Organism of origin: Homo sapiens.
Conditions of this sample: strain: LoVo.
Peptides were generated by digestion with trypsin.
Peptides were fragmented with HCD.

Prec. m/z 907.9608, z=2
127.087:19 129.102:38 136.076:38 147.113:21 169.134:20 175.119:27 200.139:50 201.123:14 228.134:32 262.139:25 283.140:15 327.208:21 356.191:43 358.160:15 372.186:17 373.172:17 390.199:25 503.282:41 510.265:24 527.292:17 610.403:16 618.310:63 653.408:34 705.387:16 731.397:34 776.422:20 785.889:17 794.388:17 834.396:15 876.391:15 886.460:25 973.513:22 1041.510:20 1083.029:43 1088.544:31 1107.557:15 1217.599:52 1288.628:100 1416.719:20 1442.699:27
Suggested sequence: NLQK[+43.0058]AEDELLDLQDK (0.60); or [+43.0058]-NLQKAEDELLDLQDK (0.35)
Positional isomers that this scan does not fully resolve.
From protein: Leucine zipper protein 1 (LUZP1, Q86V48)
Protein positions: 36-50
Peak identities under the best match: 147.113: y1 +K, 262.139: y2 +D, 390.199: y3 +Q, 503.282: y4 +L, 618.310: y5 +D, 731.397: y6 +L, 973.513: y8 +EL, 1088.544: y9 +D, 1217.599: y10 +E, 1288.628: y11 +A, 794.388: y13^2 +QK[+43.0058], 228.134: b2 +NL, 356.191: b3 +Q, 527.292: b4 +K[+43.0058], 129.102: y1-H2O, 372.186: y3-H2O, 373.172: y3-NH3, 1442.699: y12-NH3, 785.889: y13-NH3^2, 510.265: b4-NH3, 200.139: a2, 358.160: DEL internal